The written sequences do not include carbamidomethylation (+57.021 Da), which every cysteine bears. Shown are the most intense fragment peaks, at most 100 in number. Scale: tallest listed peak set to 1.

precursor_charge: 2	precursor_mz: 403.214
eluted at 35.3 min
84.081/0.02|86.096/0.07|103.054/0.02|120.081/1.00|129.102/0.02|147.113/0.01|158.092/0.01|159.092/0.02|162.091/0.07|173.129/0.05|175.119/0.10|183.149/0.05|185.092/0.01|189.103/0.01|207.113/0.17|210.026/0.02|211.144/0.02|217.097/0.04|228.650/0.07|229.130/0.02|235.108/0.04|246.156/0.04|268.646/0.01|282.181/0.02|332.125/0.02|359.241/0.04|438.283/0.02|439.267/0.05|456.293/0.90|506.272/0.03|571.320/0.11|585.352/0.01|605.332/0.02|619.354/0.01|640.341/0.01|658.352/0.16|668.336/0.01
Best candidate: FSDPIAR
Confidence: 0.99
Also possible: none in contention
Mods: none
Calculated monoisotopic mass: 804.4130 Da
Bond coverage: 6 of 6
Protein's organism: Pisum sativum
Order taken from the database: none
Ion assignments: 86.096 imm. L/I, 120.081 imm. F, 158.092 y1-NH3, 175.119 y1, 183.149 int. PI-CO, 207.113 a2, 211.144 int. PI, 217.097 b2-H2O, 228.650 y4 2+, 229.130 y2-NH3, 235.108 b2, 246.156 y2, 282.181 int. PIA, 332.125 b3-H2O, 359.241 y3, 438.283 y4-H2O, 439.267 y4-NH3, 456.293 y4, 571.320 y5, 640.341 y6-H2O, 658.352 y6

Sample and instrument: Organism: Lathyrus oleraceus. The protein sample was treated with trypsin for digestion. Instrument of acquisition: Orbitrap Eclipse.